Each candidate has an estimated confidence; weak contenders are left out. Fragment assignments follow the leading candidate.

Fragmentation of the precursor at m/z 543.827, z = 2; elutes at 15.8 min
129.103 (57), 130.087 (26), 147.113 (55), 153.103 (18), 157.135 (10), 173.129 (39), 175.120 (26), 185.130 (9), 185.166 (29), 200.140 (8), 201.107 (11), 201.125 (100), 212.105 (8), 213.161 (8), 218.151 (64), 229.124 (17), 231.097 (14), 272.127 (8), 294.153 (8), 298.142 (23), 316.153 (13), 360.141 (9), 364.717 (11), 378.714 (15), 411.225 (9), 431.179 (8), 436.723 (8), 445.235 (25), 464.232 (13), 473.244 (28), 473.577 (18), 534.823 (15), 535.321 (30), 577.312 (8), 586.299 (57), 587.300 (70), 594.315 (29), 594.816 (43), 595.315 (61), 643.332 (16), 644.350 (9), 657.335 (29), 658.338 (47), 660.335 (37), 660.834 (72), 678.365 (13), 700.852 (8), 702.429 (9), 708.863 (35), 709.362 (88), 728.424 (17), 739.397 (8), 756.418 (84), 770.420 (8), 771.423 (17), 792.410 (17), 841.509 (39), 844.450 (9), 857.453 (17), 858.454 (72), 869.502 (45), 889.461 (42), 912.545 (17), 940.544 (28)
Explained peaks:
mz,ion
147.113,y1+
218.151,y2+
643.332,b6+
756.418,b7+
378.714,b7++
869.502,b8+
940.544,b9+
129.103,y1-H2O+
130.087,y1-NH3+
200.140,y2-H2O+
201.125,y2-NH3+
364.717,y7-NH3++
739.397,b7-NH3+
728.424,a7+
841.509,a8+
912.545,a9+
534.823,p-H2O++
535.321,p-NH3++
Leading candidate: QGRPFGLIAK
Confidence: 0.99
Theoretical neutral mass: 1085.6346 Da; Backbone bonds with an ion: 4 of 9; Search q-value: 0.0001; Source protein: G5 domain protein (DEACI_3473, A0A8S0WI00); Order not fixed by the main ion series: Q1-G6
Apparently also in the isolation window: DISLAPQGER, charge 2, m/z 543.29; its peaks: y1+ 175.120, b3+ 316.153, y5+ 586.299, y6+ 657.335, y7+ 770.420, y8+ 857.453

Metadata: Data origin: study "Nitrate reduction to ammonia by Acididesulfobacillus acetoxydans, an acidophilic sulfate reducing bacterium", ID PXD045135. Sample origin: Acididesulfobacillus acetoxydans. Experimental condition: strain: DSM 29876; material: cells; medium: anoxic basal medium with glycerol and yeast extract; time: mid-exponential phase; treatment: sulfate as electron acceptor (20 mM sulfate). Peptides were produced with trypsin as the protease. The peptide ions were fragmented by HCD; the mass spectrometer was Orbitrap Exploris 480.